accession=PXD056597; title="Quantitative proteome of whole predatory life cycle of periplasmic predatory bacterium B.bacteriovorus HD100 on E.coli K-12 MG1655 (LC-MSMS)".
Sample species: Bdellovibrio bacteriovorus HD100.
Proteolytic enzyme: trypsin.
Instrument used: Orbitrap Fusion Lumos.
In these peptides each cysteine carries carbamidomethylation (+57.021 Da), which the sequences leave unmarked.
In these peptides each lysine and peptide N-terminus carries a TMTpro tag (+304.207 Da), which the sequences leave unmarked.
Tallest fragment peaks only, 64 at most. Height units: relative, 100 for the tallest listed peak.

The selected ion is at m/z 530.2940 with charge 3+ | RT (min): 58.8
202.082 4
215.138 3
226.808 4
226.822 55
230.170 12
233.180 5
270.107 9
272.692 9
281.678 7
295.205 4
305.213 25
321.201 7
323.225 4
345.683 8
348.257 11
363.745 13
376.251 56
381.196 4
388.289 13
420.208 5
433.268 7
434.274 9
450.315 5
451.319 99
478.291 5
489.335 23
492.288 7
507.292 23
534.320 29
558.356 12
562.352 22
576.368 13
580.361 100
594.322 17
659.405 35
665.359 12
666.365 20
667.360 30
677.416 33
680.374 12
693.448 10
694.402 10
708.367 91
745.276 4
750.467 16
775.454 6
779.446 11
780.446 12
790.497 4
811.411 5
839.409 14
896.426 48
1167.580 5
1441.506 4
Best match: AMSNMGIEK, 0.99
Error: -0.5 ppm
Share of listed intensity explained: 55%
Bonds covered: 8 of 8
Source protein: RNA methyltransferase, TrmH family, group 1 (Bd3538, Q6MHK3)
Protein positions: 26-34
Peak annotations: 580.361 [y_2] | 451.319 [y_1] | 708.367 [b_4] | 376.251 [b_1] | 896.426 [b_6] | 305.213 [intact tag] | 507.292 [b_2] | 562.352 [y_2-H2O] | 594.322 [b_3] | 750.467 [y_4] | 839.409 [b_5] | 680.374 [a_4] | 348.257 [a_1] | 693.448 [y_3] | 281.678 [y_2-H2O^2+] | 811.411 [a_5] | 202.082 [SN internal]